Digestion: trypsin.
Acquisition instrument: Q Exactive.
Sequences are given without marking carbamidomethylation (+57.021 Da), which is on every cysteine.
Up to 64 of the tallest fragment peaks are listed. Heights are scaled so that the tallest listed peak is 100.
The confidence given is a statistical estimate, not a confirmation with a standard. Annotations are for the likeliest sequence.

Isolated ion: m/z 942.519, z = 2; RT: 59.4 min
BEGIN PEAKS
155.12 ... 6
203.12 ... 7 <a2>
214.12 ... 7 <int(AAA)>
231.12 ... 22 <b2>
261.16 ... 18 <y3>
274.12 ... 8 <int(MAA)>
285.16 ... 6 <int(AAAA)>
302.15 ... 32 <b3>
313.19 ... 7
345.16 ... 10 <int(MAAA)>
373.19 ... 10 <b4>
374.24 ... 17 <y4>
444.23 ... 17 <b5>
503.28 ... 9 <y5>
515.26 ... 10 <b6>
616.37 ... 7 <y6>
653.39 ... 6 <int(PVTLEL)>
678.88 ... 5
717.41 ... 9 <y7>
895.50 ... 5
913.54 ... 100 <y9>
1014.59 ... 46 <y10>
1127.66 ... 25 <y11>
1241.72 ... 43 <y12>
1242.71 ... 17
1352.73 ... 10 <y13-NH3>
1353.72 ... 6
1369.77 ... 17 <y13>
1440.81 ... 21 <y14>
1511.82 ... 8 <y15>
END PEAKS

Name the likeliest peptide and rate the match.
  VMAAAAQNLTPVTLELGGK (99%)

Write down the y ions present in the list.
y3, y4, y5, y6, y7, y9, y10, y11, y12, y13, y14 and y15.

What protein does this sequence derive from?
Aldehyde dehydrogenase (BruAb2_0998, Q576Q7), residues 201 to 219.